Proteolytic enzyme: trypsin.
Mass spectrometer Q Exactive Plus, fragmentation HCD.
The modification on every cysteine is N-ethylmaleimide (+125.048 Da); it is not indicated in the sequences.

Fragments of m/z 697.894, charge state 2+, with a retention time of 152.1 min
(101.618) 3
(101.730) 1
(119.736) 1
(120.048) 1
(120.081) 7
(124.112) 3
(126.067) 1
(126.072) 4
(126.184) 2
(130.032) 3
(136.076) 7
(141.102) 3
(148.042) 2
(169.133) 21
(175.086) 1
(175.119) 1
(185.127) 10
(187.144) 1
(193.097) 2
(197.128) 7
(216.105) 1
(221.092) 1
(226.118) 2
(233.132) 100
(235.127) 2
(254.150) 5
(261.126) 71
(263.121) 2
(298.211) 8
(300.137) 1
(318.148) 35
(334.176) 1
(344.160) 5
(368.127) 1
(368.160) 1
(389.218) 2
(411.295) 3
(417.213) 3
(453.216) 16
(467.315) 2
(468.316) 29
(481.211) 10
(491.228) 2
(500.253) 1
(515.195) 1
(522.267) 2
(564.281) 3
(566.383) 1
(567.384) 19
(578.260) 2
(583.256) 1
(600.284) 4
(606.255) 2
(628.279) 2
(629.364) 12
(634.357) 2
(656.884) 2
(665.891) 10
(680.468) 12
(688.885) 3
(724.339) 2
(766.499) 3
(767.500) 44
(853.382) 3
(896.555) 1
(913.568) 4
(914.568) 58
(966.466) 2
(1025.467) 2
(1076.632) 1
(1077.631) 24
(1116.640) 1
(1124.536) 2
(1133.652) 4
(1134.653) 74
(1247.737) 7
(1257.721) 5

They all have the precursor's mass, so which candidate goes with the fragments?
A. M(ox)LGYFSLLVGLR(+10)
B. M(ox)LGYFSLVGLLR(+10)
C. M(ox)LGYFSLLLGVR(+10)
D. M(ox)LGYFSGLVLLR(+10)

B, which is M(ox)LGYFSLVGLLR(+10). How many b and y ions match? 13 for A, 15 for B, 12 for C and 13 for D.

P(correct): 0.99
Annotated peaks: 120.05 -> a1, 120.08 -> imm. F, 136.08 -> imm. Y, 185.13 -> y1, 193.10 -> int. GY-CO, 197.13 -> b2-CH4SO, 221.09 -> int. GY, 233.13 -> a2, 254.15 -> b3-CH4SO, 261.13 -> b2, 298.21 -> y2, 300.14 -> b3-H2O, 318.15 -> b3, 334.18 -> int. LGY, 368.16 -> int. GYF, 411.30 -> y3, 417.21 -> b4-CH4SO, 453.22 -> a4, 468.32 -> y4, 481.21 -> b4, 564.28 -> b5-CH4SO, 567.38 -> y5, 600.28 -> a5, 628.28 -> b5, 665.89 -> p-CH4SO²⁺, 680.47 -> y6, 688.89 -> p-H2O²⁺, 767.50 -> y7, 896.56 -> y8-H2O, 914.57 -> y8, 966.47 -> b9-H2O, 1077.63 -> y9, 1116.64 -> y10-H2O, 1134.65 -> y10, 1247.74 -> y11